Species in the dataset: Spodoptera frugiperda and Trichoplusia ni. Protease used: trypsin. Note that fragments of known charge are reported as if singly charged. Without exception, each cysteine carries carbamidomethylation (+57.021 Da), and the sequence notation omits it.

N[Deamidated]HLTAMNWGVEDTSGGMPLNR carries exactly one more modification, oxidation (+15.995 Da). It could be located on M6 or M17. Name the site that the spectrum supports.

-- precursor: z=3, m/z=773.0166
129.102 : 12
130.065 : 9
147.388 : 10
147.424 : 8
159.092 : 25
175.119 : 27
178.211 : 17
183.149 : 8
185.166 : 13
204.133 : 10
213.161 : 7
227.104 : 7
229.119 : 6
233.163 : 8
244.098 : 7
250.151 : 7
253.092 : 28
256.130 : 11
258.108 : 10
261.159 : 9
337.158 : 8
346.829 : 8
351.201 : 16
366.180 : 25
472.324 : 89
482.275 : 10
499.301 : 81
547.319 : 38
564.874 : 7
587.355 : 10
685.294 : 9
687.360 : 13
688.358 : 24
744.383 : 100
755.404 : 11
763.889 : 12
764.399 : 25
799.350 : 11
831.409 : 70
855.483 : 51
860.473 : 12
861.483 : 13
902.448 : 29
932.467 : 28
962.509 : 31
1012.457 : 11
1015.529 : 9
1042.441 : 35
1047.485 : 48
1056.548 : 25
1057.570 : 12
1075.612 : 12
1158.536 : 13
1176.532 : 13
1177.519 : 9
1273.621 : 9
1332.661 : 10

On the basis of y7 at 744.383, y8 at 831.409 and y10 at 1047.485, the site that fits is M6, not M17. It sits on M6: N[Deamidated]HLTAM[Oxidation]NWGVEDTSGGMPLNR.

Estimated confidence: 95%
Peak assignments: 159.092 (imm(W)); 175.119 (y1); 229.119 (int. VE); 250.151 (y4 2+); 253.092 (b2); 366.180 (b3); 482.275 (y4-NH3); 499.301 (y4); 685.294 (b6); 687.360 (y6); 744.383 (y7); 799.350 (b7); 831.409 (y8); 932.467 (y9); 1042.441 (b9); 1047.485 (y10); 1158.536 (y11-H2O); 1176.532 (y11)